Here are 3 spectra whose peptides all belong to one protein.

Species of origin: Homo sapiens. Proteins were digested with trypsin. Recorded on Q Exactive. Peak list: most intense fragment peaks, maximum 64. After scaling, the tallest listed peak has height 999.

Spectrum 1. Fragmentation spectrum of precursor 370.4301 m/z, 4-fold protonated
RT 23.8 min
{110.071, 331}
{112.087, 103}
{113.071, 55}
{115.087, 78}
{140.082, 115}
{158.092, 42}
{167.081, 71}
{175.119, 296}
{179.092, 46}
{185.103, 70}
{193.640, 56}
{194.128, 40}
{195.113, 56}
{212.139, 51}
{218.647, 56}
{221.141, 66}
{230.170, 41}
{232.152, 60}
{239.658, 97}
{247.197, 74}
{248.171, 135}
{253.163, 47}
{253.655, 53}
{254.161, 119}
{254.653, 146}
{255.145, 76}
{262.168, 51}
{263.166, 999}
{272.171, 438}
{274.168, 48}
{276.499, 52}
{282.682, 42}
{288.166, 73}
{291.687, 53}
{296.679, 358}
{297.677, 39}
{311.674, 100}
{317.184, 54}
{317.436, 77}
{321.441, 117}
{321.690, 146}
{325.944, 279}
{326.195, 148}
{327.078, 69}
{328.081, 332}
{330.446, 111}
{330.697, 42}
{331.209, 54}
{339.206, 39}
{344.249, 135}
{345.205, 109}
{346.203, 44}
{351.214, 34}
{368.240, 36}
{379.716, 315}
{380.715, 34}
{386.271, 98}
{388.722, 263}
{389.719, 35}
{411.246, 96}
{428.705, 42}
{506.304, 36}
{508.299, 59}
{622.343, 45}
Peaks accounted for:
175.119 y1+ +R
272.171 y2+ +P
263.166 y4++ +PR
386.271 b1+ +(tmt)-R
193.640 b1++
262.168 b2++ +H
158.092 y1-NH3+
254.161 y2-H2O+
255.145 y2-NH3+
411.246 y3-NH3+
508.299 y4-NH3+
254.653 y4-NH3++
297.677 y5-H3PO4++
346.203 y6-H3PO4++
506.304 b2-NH3+
253.163 b2-H2O++
253.655 b2-NH3++
296.679 b3-H3PO4++
345.205 b4-H3PO4++
428.705 b5-H3PO4++
351.214 int. PRP
110.071 immonium H
112.087 immonium R-NH3
230.170 tag ion
Sequence: (tmt)-RHS(ph)PS(ph)PRPR (high)

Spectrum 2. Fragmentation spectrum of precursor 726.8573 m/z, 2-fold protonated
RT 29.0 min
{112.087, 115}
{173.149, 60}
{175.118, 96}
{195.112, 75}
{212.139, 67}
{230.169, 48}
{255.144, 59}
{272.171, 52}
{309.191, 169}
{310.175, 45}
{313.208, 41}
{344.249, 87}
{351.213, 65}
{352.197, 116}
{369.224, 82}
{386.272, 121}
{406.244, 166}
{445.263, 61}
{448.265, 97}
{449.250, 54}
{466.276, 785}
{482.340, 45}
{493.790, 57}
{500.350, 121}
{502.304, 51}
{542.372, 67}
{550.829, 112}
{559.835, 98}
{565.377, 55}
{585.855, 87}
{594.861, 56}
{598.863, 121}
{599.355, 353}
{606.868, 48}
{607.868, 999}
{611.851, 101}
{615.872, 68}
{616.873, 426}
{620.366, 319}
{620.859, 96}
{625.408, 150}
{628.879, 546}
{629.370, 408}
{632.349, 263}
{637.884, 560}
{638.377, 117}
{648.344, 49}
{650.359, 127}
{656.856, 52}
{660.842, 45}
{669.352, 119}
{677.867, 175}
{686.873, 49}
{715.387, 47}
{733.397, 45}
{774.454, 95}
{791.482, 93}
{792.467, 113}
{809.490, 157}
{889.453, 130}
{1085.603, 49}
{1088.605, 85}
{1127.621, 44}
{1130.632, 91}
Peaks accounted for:
175.118 y1+ +R
272.171 y2+ +P
369.224 y3+ +P
466.276 y4+ +P
386.272 b1+ +(tmt)-R
542.372 b2+ +R
255.144 y2-NH3+
351.213 y3-H2O+
352.197 y3-NH3+
448.265 y4-H2O+
449.250 y4-NH3+
632.349 y6-H3PO4+
625.408 b3-H3PO4+
889.453 b5-H3PO4+
677.867 parent-H3PO4++
112.087 immonium R-NH3
230.169 tag ion
Sequence: (tmt)-RRT(ph)PS(ph)PPPR (high)

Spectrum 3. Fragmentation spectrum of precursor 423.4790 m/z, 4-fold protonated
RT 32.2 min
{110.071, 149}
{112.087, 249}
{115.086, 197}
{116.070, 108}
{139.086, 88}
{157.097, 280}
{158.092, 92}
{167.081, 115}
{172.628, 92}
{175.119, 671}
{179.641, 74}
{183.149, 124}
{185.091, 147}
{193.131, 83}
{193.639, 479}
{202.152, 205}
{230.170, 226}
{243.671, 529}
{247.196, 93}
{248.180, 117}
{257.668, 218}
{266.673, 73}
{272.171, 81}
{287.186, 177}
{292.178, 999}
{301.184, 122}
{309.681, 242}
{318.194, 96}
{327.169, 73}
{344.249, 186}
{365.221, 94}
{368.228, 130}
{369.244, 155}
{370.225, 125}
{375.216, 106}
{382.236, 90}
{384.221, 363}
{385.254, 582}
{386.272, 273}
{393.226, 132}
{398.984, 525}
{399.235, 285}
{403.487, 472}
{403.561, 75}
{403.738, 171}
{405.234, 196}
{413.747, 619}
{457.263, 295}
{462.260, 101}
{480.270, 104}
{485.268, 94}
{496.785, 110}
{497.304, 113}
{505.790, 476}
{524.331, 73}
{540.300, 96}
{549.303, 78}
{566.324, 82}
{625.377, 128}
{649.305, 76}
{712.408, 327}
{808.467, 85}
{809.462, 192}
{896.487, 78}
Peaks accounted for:
175.119 y1+ +R
385.254 y3+ +PI
193.131 y3++
365.221 y6++ +STR
413.747 y7++ +P
457.263 y8++ +S
505.790 y9++ +P
386.272 b1+ +(tmt)-R
193.639 b1++
257.668 b2++ +Q
158.092 y1-NH3+
368.228 y3-NH3+
524.331 y4-NH3+
625.377 y5-NH3+
712.408 y6-NH3+
809.462 y7-NH3+
405.234 y7-NH3++
896.487 y8-NH3+
496.785 y9-H2O++
540.300 y10-H3PO4++
497.304 b2-NH3+
292.178 b3-H3PO4++
384.221 b5-H3PO4++
398.984 parent-H3PO4++++
157.097 int. PS-CO
167.081 int. PS-H2O
185.091 int. PS
112.087 immonium R-NH3
230.170 tag ion
399.235 parent-H3PO4++++ M+1
Sequence: (tmt)-RQS(ph)PSPSTRPIR (fairly high)

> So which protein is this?
Serine/arginine repetitive matrix protein 1 (SRRM1, Q8IYB3).

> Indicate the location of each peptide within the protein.
RRTPSPPPR (579-587), RHSPSPRPR (681-689), RQSPSPSTRPIR (711-722).

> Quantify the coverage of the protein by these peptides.
Of 904 residues, they cover 30 (3%).